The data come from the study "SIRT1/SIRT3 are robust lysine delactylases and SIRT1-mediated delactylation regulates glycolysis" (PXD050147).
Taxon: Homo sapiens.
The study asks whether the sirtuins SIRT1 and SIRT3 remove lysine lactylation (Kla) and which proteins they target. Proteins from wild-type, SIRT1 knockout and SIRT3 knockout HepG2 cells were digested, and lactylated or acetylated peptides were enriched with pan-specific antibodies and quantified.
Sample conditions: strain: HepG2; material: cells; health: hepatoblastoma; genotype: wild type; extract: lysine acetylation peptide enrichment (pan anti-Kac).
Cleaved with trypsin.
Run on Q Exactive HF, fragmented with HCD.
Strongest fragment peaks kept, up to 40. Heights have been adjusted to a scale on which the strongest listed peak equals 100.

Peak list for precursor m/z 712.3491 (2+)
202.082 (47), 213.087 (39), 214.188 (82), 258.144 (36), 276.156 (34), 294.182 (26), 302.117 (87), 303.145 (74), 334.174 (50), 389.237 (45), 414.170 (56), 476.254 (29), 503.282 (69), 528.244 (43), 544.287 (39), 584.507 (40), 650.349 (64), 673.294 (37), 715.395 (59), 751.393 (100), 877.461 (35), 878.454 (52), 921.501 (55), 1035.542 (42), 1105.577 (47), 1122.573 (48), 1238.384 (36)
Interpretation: (ac)-MQSNK(ac)TFNLEK
Confidence: almost certain
Modifications: acetylation on the N-terminus and acetylation on K5; Calculated mass: 1422.6813 Da; Cleavages seen: 8 of 10; Protein's organism: Homo sapiens; Precursor neutral mass: 1422.684 Da; Residues whose order the peaks leave open: M1-Q2, E10-K11
Annotation: 202.082 [int(SN)], 258.144 [y2-H2O], 276.156 [y2], 302.117 [b2], 389.237 [y3], 503.282 [y4], 650.349 [y5], 673.294 [b5], 751.393 [y6], 921.501 [y7], 1035.542 [y8], 1122.573 [y9]